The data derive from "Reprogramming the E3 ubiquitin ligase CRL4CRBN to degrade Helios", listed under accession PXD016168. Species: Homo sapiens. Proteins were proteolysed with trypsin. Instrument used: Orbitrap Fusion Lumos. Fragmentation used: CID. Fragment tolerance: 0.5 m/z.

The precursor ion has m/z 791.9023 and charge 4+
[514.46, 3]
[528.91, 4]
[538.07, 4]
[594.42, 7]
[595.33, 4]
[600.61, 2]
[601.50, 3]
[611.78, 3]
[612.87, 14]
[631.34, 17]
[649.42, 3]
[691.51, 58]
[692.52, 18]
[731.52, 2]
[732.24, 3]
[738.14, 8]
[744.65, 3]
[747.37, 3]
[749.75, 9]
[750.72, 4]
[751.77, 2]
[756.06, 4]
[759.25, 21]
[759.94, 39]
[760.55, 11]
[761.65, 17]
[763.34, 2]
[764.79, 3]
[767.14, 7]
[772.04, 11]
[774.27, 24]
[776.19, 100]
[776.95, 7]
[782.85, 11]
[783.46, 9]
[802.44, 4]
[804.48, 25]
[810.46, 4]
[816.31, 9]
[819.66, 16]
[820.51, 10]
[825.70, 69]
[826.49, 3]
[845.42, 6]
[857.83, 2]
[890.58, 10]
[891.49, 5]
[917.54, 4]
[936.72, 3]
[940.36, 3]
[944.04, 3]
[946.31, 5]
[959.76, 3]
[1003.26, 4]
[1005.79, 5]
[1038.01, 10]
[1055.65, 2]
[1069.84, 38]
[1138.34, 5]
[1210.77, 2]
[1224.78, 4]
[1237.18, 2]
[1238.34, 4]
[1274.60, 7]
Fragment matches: b23+++ (825.70); y6 (691.51); b20++ (1069.84); y23+++ (774.27); b21+++ (759.25); y6 M+1 (692.52); y18+++ (631.34); y7 or y16++ (819.66); b22+++ (782.85); y8 (890.58); y5 (594.42); b11 (1274.60); b6 (845.42); b19++ (1005.79); b21++ (1138.34); y18++ (946.31); y8 M+1 (891.49)
Sequences that fit: {"[TMT6plex]-QGPAM[Oxidation]DGTAAEPRPGAGSLQHAQPPPQPR": "high, 90%"}
PTMs: a TMT 6/10/11-plex tag on the N-terminus and oxidation on M5; Matched intensity: 45%